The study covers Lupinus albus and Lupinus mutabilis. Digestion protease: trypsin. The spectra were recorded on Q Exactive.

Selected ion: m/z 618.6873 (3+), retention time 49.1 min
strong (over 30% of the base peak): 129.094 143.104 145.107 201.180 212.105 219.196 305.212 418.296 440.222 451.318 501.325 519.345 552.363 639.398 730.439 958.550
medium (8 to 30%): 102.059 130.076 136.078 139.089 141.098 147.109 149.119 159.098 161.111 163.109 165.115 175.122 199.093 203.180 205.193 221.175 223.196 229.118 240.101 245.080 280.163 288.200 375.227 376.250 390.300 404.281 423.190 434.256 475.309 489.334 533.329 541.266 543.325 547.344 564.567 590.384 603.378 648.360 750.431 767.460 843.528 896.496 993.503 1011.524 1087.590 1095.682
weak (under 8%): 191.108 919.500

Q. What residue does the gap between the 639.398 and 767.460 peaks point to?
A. Between the peaks lies a gap of 128.062, matching glutamine (Q), for which the residue mass is 128.059.

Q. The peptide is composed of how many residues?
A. Its length is 11 residues.

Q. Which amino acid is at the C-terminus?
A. Lysine (K)

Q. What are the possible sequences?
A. [iTRAQ8plex]-LTPNLDEQSTK[iTRAQ8plex]
Conf.: very strong

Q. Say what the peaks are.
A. int LD = 229.118, whole tag = 305.212, y4-H2O++ = 375.227, a1+ = 390.300, b1+ = 418.296, y1+ = 451.318, b2+ = 519.345, y2+ = 552.363, y3+ = 639.398, b4+ = 730.439, y4-NH3+ = 750.431, y4+ = 767.460, b5+ = 843.528, y5+ = 896.496, b6+ = 958.550, y6+ = 1011.524, b7+ = 1087.590

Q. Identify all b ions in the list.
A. b1, b2, b4, b5, b6 and b7.

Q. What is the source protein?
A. Putative mRNA-decapping enzyme subunit 1, PH domain-containing protein (Lalb_Chr20g0111571, A0A6A4NNJ3, Lupinus albus), residues 8 to 18 (not unique: other genes encoding it, 1).

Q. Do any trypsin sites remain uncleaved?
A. No missed sites.

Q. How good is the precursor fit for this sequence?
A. Error in ppm: +2.4 (calculated m/z 618.6858).